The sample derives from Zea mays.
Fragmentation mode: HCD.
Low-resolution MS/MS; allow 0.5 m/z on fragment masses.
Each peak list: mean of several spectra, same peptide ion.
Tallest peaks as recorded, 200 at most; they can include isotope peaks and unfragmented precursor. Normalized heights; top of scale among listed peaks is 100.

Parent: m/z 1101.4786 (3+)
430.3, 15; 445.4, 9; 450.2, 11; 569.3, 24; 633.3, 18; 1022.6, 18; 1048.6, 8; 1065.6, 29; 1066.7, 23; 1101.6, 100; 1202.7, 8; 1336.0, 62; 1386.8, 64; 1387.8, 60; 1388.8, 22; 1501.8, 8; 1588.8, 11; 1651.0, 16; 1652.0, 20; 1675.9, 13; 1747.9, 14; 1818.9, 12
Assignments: 1065.6 -> y9 | 1202.7 -> y10 | 1386.8 -> y12 | 1501.8 -> y13 | 1588.8 -> y14 | 1675.9 -> y15 | 1336.0 -> y27^2 | 633.3 -> b6 | 1022.6 -> b11 | 1048.6 -> y9-NH3 | 1066.7 -> y9 13C | 1387.8 -> y12 13C
Top candidate: AM(ox)DDLAGASSSSSM(ox)AAAASSDPSHGWQTVSYPK
Chance of being right: 90%
Elemental formula: C136H208N38O54S2; Theoretical neutral mass: 3301.4140 Da; Intensity explained: 57%; Cleavages seen: 8 of 32